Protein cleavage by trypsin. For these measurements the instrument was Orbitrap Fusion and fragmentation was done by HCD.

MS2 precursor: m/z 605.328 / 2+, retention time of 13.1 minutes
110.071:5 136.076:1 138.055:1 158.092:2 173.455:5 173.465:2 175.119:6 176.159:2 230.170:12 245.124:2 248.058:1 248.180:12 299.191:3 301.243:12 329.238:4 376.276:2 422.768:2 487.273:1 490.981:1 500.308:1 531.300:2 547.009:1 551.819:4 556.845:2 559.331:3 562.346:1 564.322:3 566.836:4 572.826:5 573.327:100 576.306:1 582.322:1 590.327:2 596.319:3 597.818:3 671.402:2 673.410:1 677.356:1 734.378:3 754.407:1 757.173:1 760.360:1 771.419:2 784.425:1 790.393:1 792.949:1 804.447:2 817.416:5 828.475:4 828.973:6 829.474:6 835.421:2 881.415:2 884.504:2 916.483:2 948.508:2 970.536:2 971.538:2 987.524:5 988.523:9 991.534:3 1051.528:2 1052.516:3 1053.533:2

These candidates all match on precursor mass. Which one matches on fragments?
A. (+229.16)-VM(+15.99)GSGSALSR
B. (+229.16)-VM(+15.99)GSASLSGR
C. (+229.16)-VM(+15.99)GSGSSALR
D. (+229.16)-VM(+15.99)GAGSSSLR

Chosen: A ((+229.16)-VM(+15.99)GSGSALSR). b and y ions matched: 8 for A, 6 for B, 6 for C and 6 for D.

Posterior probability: 99%
Fragment assignments: {"175.119": "y1", "590.327": "y6", "734.378": "y8", "881.415": "y9", "329.238": "b1", "677.356": "b5", "835.421": "b7", "948.508": "b8", "158.092": "y1-NH3", "245.124": "y2-NH3", "771.419": "b7-CH4SO", "817.416": "b7-H2O", "884.504": "b8-CH4SO", "971.538": "b9-CH4SO", "301.243": "a1", "573.327": "prec-CH4SO²⁺", "596.319": "prec-H2O²⁺", "230.170": "tag ion"}